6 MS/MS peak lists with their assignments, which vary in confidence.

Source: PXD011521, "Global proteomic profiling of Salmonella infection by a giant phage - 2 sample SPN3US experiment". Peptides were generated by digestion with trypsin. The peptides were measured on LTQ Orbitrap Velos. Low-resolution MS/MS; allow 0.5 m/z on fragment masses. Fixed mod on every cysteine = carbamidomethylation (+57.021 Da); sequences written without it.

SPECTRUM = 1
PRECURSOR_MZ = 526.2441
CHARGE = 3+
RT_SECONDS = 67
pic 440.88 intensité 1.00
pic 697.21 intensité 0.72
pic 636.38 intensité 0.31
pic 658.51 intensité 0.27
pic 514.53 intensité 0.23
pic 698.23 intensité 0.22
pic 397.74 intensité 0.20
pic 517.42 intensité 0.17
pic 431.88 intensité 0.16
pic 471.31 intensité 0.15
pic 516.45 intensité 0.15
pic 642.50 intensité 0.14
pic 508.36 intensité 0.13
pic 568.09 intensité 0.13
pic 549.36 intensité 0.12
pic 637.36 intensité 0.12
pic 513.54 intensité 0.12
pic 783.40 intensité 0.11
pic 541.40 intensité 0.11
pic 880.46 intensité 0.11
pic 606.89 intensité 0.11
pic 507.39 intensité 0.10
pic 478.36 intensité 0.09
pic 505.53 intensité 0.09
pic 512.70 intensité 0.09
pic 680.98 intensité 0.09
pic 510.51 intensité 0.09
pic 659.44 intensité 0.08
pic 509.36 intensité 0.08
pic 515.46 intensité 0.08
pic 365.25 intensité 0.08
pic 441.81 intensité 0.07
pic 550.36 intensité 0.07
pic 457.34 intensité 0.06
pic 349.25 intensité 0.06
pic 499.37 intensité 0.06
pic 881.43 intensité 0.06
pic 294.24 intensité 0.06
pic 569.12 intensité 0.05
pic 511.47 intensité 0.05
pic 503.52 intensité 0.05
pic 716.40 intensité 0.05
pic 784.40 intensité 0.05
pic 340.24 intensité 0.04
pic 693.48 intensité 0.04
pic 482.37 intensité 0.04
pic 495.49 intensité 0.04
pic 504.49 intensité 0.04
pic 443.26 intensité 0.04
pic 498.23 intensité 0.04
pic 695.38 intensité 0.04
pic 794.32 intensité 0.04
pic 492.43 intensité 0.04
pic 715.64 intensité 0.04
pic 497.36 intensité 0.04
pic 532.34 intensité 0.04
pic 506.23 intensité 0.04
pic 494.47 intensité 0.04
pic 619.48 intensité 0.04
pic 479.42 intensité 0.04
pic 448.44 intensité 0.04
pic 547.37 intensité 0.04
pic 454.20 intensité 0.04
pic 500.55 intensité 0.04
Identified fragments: y(2) (294.24); y(3) (365.25); y(4) (478.36); y(5) (549.36); y(6) (636.38); y(7) (783.40); y(8) (880.46); y(8)^2 (440.88); b(5) (568.09); b(6) (697.21); b(7) (794.32); b(7)^2 (397.74); b(8)^2 (471.31); b(9)^2 (514.53); b(11)^2 (606.89); b(12)^2 (642.50); y(8)-18^2 (431.88); b(10)-18^2 (541.40); y(4) 13C (479.42); b(5) 13C (569.12); y(6) 13C (637.36); b(6) 13C (698.23); y(7) 13C (784.40); y(8) 13C (881.43)
Peptide matches:
#1 (fo)-HASDEEPFSALAFK (fairly confident, 85%)
#2 something unlisted (doubtful, 15%)
Error: -6.4 ppm
Intensity explained: 61%
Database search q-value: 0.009
Measured neutral mass: 1575.710 Da

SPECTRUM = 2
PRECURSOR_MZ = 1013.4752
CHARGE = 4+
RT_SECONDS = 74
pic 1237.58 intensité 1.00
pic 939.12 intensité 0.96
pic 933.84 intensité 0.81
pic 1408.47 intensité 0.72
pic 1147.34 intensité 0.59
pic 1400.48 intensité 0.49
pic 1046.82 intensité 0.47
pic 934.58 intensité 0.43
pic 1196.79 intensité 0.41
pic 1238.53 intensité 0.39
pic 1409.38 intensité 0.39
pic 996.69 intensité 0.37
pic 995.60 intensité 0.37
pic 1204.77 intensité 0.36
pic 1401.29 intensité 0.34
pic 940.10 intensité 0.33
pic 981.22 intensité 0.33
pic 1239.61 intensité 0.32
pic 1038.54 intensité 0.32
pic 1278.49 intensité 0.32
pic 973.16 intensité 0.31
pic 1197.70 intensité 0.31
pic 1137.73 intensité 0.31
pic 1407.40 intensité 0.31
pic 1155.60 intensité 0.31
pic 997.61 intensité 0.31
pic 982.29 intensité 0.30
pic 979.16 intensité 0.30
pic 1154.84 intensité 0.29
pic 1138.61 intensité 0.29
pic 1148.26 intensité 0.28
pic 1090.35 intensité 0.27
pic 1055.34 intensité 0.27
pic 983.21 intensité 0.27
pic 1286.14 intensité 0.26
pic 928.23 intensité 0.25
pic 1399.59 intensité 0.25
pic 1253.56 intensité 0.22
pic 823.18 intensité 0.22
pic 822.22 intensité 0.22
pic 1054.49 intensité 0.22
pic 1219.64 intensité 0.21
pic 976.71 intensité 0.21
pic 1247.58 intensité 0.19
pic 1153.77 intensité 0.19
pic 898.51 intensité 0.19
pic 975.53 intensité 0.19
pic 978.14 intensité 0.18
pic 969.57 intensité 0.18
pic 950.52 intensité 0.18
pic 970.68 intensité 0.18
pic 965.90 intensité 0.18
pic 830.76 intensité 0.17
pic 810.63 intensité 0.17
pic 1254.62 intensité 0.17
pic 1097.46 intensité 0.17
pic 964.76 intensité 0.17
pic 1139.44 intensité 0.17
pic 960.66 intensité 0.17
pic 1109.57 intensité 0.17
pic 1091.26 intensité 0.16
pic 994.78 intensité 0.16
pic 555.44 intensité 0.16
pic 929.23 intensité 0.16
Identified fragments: y(19)^2 (1054.49); y(20)^2 (1097.46); y(21)^2 (1154.84); y(23)^2 (1286.14); y(25)^3 (939.12); b(11) (1038.54); b(12) (1109.57); b(13) (1237.58); b(19)^2 (973.16); b(27)^2 (1407.40); b(13)-18 (1219.64)
Peptide matches:
#1 YPTAGSSSASEAQPFYVNSP(ox)YGITLAHNGNLTNAHELR (doubtful, 25%)
#2 YPTAGSSSASEAQPFYVNSPYGITLAHNGNLTNAH(ox)ELR (doubtful, 10%)
#3 something unlisted (leaning, 65%)
Too few site-determining ions to place the modification firmly.
Measured neutral mass: 4049.872 Da

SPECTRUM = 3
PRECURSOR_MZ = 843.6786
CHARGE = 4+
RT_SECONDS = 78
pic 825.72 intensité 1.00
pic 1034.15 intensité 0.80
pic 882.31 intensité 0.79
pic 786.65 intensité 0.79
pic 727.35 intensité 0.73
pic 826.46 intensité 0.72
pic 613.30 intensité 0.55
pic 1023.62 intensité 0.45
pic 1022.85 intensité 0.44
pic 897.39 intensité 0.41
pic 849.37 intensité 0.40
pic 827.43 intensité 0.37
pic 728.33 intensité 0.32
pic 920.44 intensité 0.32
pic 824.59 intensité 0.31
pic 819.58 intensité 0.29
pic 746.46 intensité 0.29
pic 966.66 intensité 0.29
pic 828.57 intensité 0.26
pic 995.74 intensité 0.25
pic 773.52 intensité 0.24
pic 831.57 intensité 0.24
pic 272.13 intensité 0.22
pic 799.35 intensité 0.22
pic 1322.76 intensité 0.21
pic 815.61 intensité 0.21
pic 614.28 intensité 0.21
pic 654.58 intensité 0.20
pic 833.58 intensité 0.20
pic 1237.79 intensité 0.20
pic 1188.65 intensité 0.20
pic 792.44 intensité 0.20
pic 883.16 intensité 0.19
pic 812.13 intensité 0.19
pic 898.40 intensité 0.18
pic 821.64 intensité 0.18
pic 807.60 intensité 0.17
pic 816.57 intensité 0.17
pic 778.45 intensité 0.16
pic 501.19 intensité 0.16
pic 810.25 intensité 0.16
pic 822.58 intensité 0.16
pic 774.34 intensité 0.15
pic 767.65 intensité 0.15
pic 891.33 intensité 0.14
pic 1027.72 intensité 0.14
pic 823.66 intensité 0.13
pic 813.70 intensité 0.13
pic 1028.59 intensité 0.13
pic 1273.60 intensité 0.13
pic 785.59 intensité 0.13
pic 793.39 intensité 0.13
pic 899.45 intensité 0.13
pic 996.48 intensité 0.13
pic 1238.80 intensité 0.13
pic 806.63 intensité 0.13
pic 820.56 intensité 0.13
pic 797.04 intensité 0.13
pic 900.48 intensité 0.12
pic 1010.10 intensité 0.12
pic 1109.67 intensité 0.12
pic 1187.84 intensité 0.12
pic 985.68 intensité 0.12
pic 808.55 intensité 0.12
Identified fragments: y(2) (272.13); y(5) (613.30); y(6) (727.35); y(7) (826.46); y(8) (897.39); y(9) (996.48); b(14)^2 (746.46); b(18)^2 (966.66); b(24)^2 (1237.79); b(24)^3 (825.72); b(25)^3 (849.37); b(26)^2 (1322.76); b(26)^3 (882.31); b(27)^3 (920.44); b(30)^3 (1034.15); b(19)^2 or y(29)-18^3 (1022.85); y(5) 13C (614.28); y(6) 13C (728.33); y(8) 13C (898.40)
Peptide matches:
#1 TADGKDYLVVATTRPETLLGDTGVAVNPEDPR via the M+1 peak (doubtful, 20%)
#2 TADGKDYLVVATTR(cit)PETLLGDTGVAVNPEDPR (doubtful, 10%)
#3 TADGKDYLVVATTR(cit)PETILGDTGVAVNPEDPR (doubtful, 10%)
#4 something unlisted (tentative, 60%)
Measured neutral mass: 3370.685 Da (M+1 peak)

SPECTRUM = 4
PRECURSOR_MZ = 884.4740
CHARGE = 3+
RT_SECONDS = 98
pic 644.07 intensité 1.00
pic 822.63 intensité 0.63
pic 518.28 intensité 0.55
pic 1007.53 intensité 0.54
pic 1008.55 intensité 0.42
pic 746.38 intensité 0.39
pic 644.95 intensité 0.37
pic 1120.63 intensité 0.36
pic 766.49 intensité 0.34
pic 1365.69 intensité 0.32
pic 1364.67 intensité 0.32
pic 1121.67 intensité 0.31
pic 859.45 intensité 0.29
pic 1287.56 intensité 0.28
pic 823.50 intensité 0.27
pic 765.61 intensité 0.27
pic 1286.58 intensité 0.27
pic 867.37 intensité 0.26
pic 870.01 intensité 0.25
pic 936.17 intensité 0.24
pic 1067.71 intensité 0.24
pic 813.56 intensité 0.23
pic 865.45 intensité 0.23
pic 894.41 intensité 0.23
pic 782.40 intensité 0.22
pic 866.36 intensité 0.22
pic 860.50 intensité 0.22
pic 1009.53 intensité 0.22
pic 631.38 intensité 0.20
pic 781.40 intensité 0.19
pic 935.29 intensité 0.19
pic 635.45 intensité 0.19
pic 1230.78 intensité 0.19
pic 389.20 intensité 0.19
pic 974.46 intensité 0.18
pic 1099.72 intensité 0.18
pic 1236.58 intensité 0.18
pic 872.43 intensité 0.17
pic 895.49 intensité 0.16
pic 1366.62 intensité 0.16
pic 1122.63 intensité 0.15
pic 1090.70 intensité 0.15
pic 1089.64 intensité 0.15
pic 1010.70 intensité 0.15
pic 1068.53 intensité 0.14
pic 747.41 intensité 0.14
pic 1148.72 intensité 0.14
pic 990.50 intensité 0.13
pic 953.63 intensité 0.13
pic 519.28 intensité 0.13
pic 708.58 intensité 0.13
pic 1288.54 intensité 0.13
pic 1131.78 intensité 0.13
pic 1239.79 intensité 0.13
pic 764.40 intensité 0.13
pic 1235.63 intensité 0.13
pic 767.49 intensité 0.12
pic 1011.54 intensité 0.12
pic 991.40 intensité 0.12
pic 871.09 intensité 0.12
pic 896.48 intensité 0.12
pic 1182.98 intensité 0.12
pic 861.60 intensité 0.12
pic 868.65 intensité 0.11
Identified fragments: y(3) (389.20); y(4) (518.28); y(5) (631.38); y(6) (746.38); y(7) (859.45); y(8) (974.46); y(11) (1287.56); y(13)^2 (766.49); y(14)^2 (822.63); y(16)^2 (936.17); y(20)^2 (1099.72); b(8) (781.40); b(9) (894.41); b(10) (1007.53); b(11) (1120.63); b(12) (1235.63); b(13) (1364.67); b(15)^2 (782.40); b(18)^2 (953.63); b(20)^2 (1067.71); b(8)-17 (764.40); b(10)-17 (990.50); y(4) 13C (519.28); y(6) 13C (747.41); b(9) 13C (895.49); b(10) 13C (1008.55); b(11) 13C (1121.67); y(11) 13C (1288.54); b(13) 13C (1365.69)
Peptide matches:
#1 LLQVGGNVLLLDEPTN(deam)DLDIETLR (doubtful, 35%)
#2 LLQVGGN(deam)VLLLDEPTNDLDIETLR (doubtful, 35%)
#3 LLQ(deam)VGGNVLLLDEPTNDLDIETLR (doubtful, 15%)
Too few site-determining ions to place the modification firmly.
Measured neutral mass: 2650.400 Da

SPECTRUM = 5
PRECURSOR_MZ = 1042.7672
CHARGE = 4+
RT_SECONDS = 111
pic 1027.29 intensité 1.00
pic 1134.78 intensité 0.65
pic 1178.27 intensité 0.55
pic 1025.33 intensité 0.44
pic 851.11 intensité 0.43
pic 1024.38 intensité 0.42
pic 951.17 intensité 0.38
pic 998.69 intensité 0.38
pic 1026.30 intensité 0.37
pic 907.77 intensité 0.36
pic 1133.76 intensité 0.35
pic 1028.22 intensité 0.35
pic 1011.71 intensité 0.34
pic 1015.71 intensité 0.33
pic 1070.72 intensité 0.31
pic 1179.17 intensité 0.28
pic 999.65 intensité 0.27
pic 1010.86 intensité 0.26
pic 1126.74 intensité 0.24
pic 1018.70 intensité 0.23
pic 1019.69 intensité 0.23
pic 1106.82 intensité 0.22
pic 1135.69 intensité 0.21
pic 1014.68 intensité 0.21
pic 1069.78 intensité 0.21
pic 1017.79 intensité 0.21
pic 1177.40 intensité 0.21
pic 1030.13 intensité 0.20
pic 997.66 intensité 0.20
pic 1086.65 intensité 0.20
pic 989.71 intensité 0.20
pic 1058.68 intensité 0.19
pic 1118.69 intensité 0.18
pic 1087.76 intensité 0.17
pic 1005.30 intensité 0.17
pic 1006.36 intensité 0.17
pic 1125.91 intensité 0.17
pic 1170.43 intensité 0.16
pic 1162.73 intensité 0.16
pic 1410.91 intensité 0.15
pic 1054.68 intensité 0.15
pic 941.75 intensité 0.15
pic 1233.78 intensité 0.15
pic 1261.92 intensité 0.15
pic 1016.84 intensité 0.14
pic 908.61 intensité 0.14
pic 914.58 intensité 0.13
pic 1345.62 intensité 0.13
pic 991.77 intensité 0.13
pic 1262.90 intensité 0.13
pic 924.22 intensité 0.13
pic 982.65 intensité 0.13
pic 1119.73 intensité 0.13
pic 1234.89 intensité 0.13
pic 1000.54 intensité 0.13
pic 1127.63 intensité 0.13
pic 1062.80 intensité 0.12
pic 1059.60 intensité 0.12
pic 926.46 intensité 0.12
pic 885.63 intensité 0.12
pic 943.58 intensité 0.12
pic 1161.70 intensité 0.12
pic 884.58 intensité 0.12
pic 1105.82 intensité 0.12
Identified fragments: y(16)^2 (998.69); y(17)^2 (1027.29); y(18)^2 (1070.72); y(20)^2 (1134.78); y(21)^2 (1178.27); b(9) (884.58); b(11) (1086.65); b(19)^2 (951.17); b(22)^2 (1058.68); b(11) 13C (1087.76)
Peptide matches:
#1 LAVVSTANQDSPLM(ox)GEAISGASGYPILGLDVW(ox)EHAYYLK (doubtful, 15%)
#2 LAVVSTANQDSPLM(ox)GEAISGASGYPILGLDVWEH(ox)AYYLK (doubtful, 10%)
#3 LAVVSTANQDSPLM(ox)GEAISGASGYP(ox)ILGLDVWEHAYYLK (doubtful, 5%)
#4 something unlisted (leaning, 70%)
Too few site-determining ions to place the modification firmly.
Measured neutral mass: 4167.040 Da

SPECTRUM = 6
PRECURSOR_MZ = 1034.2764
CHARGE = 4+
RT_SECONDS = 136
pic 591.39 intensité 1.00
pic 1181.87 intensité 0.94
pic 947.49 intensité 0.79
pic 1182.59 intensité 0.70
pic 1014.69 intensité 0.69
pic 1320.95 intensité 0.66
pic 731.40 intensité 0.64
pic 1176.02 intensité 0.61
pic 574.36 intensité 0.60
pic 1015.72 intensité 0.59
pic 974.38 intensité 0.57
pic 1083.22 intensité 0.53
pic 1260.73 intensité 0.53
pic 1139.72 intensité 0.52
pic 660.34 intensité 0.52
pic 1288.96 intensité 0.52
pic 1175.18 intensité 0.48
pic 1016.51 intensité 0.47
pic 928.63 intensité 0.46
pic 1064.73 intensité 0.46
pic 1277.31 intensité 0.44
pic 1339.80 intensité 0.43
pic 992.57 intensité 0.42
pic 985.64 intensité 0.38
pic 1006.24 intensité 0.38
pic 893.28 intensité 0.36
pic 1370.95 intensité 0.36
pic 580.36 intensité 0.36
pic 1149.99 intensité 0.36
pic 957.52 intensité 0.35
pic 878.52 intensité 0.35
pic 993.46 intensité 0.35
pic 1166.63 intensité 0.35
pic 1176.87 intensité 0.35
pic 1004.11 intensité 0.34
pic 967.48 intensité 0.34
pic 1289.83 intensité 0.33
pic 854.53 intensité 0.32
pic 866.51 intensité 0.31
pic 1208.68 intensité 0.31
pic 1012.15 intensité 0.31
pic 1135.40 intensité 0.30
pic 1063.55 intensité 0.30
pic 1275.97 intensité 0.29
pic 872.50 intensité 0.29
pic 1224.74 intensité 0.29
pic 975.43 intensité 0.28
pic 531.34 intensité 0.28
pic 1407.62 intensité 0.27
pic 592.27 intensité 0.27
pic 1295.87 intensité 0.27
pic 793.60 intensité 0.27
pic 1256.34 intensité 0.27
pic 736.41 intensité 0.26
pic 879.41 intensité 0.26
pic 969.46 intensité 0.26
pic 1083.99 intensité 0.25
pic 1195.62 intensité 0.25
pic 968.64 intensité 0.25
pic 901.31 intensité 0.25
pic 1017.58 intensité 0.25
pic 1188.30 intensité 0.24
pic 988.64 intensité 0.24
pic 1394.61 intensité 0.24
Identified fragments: y(4) (531.34); y(5) (660.34); y(6) (731.40); y(7) (878.52); y(8) (992.57); y(9) (1063.55); y(19)^2 (1083.22); y(20)^2 (1139.72); y(21)^2 (1175.18); y(22)^2 (1224.74); y(24)^2 (1288.96); b(5) (591.39); b(8) (872.50); b(9) (985.64); b(19)^2 (928.63); b(27)^2 (1370.95); b(8)-18 (854.53); b(5) 13C (592.27)
Peptide matches:
#1 SYLNIPAIISAAEITGAVAIHPGYGFLSENANFAEQVER via the M+1 peak (leaning, 70%)
#2 SYLNIPAIISAAEITGAVAIHPGYGFLSEN(deam)ANFAEQVER (doubtful, 10%)
#3 something unlisted (doubtful, 20%)
Measured neutral mass: 4133.076 Da (M+1 peak)